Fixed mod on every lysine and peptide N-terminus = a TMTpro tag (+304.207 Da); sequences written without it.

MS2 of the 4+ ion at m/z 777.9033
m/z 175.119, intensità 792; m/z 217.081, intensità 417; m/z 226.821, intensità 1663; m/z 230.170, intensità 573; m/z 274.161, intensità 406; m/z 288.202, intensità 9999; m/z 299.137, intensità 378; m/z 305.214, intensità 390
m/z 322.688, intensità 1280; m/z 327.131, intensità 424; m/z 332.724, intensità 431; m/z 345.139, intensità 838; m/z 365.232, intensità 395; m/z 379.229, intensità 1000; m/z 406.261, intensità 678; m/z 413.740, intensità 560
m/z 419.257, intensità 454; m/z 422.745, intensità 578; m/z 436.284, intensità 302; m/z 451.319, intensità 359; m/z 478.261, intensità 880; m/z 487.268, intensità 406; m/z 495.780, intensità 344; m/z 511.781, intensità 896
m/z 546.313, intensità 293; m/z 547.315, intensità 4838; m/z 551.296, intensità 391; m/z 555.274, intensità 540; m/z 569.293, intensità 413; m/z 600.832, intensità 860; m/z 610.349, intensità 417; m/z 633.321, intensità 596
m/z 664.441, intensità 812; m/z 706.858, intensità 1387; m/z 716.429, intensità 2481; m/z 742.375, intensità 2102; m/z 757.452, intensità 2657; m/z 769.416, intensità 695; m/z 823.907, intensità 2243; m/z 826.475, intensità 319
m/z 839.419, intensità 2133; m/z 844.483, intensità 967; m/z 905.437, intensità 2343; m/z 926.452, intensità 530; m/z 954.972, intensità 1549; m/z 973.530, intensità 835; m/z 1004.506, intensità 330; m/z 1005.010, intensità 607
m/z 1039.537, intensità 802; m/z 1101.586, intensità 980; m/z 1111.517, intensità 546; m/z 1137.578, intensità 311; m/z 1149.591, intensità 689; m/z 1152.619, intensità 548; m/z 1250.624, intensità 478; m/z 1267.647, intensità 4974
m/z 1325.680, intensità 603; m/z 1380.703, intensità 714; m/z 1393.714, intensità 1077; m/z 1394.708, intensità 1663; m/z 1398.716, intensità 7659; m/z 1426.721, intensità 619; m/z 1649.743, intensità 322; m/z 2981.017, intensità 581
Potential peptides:
- NQPLSEQVVYYAFQDNEDGKR - 99%
PTMs: only the fixed ones | Calculated monoisotopic mass: 3107.5809 Da | Share of listed intensity explained: 38% | Bond coverage: 16 of 20 | Protein: Amino acid ABC transporter, periplasmic (Bd1987, Q6MLM0) | Measured neutral mass: 3107.584 Da | Order not shown by the fragments: P3-L4, N16-D18, G19-K20
Ions assigned: y1 = 175.119 | tag ion = 305.214 | int. SEQ-H2O = 327.131 | y3++ = 332.724 | int. SEQ = 345.139 | b1 = 419.257 | y6++ = 511.781 | b2 = 547.315 | int. PLSEQ = 555.274 | y7++ = 569.293 | y8++ = 633.321 | y3 = 664.441 | y9++ = 706.858 | y10++ = 742.375 | b4 = 757.452 | y11++ = 823.907 | b5-H2O = 826.475 | b5 = 844.483 | y12++ = 905.437 | y13++ = 954.972 | b6 = 973.530 | y14++ = 1004.506 | y14++ isotope = 1005.010 | b7 = 1101.586 | y7 = 1137.578 | y9-H2O = 1394.708
Likely interfering peptide: TGFNDSLLDIR [z=2] - y2 = 288.202 | b3 = 610.349 | y6 = 716.429 | b5 = 839.419 | b6 = 926.452 | b7 = 1039.537 | y10 = 1149.591 | b8 = 1152.619 | b9 = 1267.647

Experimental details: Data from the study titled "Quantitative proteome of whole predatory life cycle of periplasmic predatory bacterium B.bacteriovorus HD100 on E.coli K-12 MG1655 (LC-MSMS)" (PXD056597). Organism(s): Bdellovibrio bacteriovorus HD100. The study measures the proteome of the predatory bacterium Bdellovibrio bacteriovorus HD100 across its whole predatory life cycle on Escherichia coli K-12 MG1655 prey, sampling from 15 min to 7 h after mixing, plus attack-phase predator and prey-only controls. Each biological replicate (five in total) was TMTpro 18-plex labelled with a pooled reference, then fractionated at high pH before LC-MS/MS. Sample details: strain: HD100 and K-12 MG1655; material: cell pellet; genotype: wild type; medium: Ca/HEPES buffer. enzyme=trypsin. Data acquired on Orbitrap Fusion Lumos.